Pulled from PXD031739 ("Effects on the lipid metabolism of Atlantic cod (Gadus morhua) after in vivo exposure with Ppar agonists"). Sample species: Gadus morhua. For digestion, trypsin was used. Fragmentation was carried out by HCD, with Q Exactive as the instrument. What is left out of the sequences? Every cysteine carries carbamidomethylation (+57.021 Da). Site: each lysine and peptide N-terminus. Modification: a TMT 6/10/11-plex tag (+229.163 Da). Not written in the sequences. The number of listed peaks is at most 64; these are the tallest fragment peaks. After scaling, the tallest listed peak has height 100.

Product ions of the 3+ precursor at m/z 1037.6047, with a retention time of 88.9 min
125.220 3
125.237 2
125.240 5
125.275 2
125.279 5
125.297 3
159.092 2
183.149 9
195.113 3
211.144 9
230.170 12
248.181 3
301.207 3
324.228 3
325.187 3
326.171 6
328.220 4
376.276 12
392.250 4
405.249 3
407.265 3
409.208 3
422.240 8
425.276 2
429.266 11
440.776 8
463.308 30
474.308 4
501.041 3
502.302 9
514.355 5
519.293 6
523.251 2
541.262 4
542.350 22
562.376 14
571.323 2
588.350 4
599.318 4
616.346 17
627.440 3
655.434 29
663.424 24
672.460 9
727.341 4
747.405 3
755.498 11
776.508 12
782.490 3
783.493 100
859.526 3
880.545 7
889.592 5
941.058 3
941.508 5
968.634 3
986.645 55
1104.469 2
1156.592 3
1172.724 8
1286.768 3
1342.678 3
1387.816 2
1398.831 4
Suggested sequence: AQLLQPPPPINPLDTNWPLLTVSK - confident
Mods: only the fixed ones | Elemental formula: C140[13C]8H238N32[15N]2O38 | Calculated monoisotopic mass: 3109.7945 Da | Mass error: -0.7 ppm | Matched intensity: 83% | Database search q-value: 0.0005
Annotated peaks:
159.092: W immonium
183.149: internal PI-CO
195.113: internal PP
211.144: internal PI
230.170: whole tag
301.207: b1
324.228: internal PLL
325.187: internal PIN
326.171: internal PLD
328.220: internal LLT
376.276: y1
405.249: internal PPPI
422.240: internal PPIN
425.276: internal PLLT
429.266: b2
463.308: y2
502.302: internal PPPPI
514.355: a3
519.293: internal PPPIN
541.262: internal PLDTN
542.350: b3
562.376: y3
616.346: internal PPPPIN
627.440: a4
655.434: b4
663.424: y4
727.341: internal PLDTNW
755.498: a5
776.508: y5
783.493: b5
880.545: b6
889.592: y6
968.634: y7-H2O
986.645: y7
1172.724: y8
1286.768: y9
1387.816: y10
1398.831: b11